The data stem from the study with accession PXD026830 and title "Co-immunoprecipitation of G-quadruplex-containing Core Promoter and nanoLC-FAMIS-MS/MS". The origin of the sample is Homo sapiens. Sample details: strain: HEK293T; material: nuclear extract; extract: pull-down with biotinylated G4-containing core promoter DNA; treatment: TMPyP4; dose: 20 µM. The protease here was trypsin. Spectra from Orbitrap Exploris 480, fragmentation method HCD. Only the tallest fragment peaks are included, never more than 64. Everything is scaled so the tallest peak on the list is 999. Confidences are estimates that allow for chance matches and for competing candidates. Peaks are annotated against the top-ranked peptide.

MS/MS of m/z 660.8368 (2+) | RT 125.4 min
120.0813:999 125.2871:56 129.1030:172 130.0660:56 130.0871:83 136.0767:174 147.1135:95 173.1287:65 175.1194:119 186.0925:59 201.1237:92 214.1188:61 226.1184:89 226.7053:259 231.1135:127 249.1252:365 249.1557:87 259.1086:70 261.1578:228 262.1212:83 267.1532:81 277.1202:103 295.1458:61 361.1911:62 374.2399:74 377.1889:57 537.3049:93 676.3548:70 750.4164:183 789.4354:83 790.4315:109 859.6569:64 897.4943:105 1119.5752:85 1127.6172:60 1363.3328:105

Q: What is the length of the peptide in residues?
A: 10 residues long.

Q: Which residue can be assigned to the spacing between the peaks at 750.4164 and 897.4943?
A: The gap amounts to 147.0779; the matching residue is phenylalanine (F) at residue mass 147.0684.

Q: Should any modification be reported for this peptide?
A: No modifications to list.

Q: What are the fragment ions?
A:
ion	m/z
y1	147.11
y2	261.16
y3	374.24
y4	537.30
y6	750.42
y7	897.49
b2	277.12
y1-18	129.10
y1-17	130.09
b2-18	259.11
a2	249.13
internal NV	214.12
internal FN	262.12
internal FF	295.15
internal FNV	361.19
imm. F	120.08
imm. Y	136.08

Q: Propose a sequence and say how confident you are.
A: EFFFNVYINK 99%

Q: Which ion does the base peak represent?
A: m/z 120.0813 = imm. F; the immonium ion of phenylalanine.

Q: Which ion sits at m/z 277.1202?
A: The peak at m/z 277.1202 is the ion b2, which here means the first 2 residues (EF), charge 1+.